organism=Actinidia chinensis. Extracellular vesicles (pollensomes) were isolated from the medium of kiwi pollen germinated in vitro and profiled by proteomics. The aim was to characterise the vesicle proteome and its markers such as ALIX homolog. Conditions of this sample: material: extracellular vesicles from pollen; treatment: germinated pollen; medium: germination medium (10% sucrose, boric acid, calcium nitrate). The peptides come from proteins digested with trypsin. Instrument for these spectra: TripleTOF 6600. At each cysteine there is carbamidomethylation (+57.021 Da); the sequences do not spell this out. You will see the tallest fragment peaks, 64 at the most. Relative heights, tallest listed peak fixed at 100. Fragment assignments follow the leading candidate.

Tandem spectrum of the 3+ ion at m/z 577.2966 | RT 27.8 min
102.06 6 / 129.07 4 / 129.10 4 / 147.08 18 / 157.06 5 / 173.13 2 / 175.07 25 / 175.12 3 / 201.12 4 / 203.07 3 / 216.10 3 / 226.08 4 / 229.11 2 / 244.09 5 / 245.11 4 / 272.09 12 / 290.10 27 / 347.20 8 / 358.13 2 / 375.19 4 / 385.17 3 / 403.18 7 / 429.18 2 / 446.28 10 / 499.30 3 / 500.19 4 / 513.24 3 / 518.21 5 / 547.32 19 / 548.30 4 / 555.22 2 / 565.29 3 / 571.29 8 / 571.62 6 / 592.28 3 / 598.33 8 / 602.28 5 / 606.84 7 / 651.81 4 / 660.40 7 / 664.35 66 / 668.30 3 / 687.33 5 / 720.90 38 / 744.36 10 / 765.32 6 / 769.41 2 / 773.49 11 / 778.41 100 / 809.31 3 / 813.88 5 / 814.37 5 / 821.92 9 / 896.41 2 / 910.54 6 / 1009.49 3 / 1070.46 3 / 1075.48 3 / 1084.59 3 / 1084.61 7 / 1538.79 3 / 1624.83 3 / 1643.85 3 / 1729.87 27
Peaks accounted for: 175.12 y1 +R, 347.20 y3 +AT, 446.28 y4 +V, 547.32 y5 +T, 660.40 y6 +L, 773.49 y7 +L, 910.54 y8 +H, 499.30 y9 2+ +S, 1084.61 y10 +S, 606.84 y11 2+ +Q, 664.35 y12 2+ +D, 720.90 y13 2+ +L, 778.41 y14 2+ +D, 821.92 y15 2+ +S, 175.07 b2 +SS, 290.10 b3 +D, 403.18 b4 +L, 518.21 b5 +D, 1070.46 b10, 592.28 b11 2+ +L, 598.33 y11-NH3 2+, 1538.79 y14-NH3, 769.41 y14-H2O 2+, 1624.83 y15-H2O, 157.06 b2-H2O, 272.09 b3-H2O, 385.17 b4-H2O, 147.08 a2, 375.19 a4, 571.29 precursor-H2O 3+, 571.62 precursor-NH3 3+, 1729.87 precursor, 173.13 int(TV-CO), 201.12 int(TV), 203.07 int(SD), 216.10 int(QS), 244.09 int(DQ)
First choice: SSDLDQSSHLLTVATR - 99%
Modified residues: none | Elemental formula: C71H120N22O28 | Calculated monoisotopic mass: 1728.8642 Da | Explained intensity: 82% | Protein: Ubiquitin carboxyl-terminal hydrolase (CEY00_Acc22291, A0A2R6PSX2) | Order not fixed by the main ion series: A14-T15